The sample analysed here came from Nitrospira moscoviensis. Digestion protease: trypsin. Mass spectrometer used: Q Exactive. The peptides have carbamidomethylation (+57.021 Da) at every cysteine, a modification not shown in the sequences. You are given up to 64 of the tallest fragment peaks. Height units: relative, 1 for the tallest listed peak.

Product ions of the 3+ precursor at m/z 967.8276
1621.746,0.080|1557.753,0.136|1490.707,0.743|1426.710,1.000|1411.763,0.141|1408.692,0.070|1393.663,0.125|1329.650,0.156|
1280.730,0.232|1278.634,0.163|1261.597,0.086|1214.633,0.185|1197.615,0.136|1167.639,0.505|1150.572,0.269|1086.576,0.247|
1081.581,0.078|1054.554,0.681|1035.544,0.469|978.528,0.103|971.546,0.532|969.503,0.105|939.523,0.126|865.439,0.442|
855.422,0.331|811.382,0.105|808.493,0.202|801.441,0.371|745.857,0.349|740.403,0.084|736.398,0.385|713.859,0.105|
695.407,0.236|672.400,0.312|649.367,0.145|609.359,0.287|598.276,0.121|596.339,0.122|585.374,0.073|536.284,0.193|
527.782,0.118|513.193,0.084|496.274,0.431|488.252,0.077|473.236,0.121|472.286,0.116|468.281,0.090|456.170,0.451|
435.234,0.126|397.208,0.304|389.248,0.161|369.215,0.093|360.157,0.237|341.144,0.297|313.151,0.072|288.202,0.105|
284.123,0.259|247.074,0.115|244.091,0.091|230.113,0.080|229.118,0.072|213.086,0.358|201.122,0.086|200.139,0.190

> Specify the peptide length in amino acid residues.
Residue count: 26.

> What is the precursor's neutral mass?
2900.461 Da = 3 × (m/z − 1.00728).

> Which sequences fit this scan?
#1 AKPADLVIMDILMPDQDGLESIM(+15.99)TLR | 0.99

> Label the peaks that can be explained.
288.202 y_2; 389.248 y_3; 536.284 y_4; 649.367 y_5; 736.398 y_6; 865.439 y_7; 978.528 y_8; 1035.544 y_9; 1150.572 y_10; 1278.634 y_11; 1393.663 y_12; 1490.707 y_13; 745.857 y_13++; 1621.746 y_14; 811.382 y_14++; 200.139 b_2; 596.339 b_6; 695.407 b_7; 808.493 b_8; 939.523 b_9; 1054.554 b_10; 527.782 b_10++; 1167.639 b_11; 1280.730 b_12; 1411.763 b_13; 472.286 y_4-CH4SO; 585.374 y_5-CH4SO; 672.400 y_6-CH4SO; 801.441 y_7-CH4SO; 971.546 y_9-CH4SO; 1086.576 y_10-CH4SO; 1214.633 y_11-CH4SO; 1261.597 y_11-NH3; 1426.710 y_13-CH4SO; 713.859 y_13-CH4SO++; 1557.753 y_14-CH4SO; 201.122 internal SI; 213.086 internal PD; 229.118 internal DL; 244.091 internal DQ; 247.074 internal MD; 284.123 internal PAD; 341.144 internal PDQ; 360.157 internal IMD; 397.208 internal PADL; 456.170 internal PDQD; 496.274 internal PADLV; 513.193 internal PDQDG; 609.359 internal PADLVI

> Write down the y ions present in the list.
y2, y3, y4, y5, y6, y7, y8, y9, y10, y11, y12, y13 and y14.

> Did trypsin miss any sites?
No missed cleavages.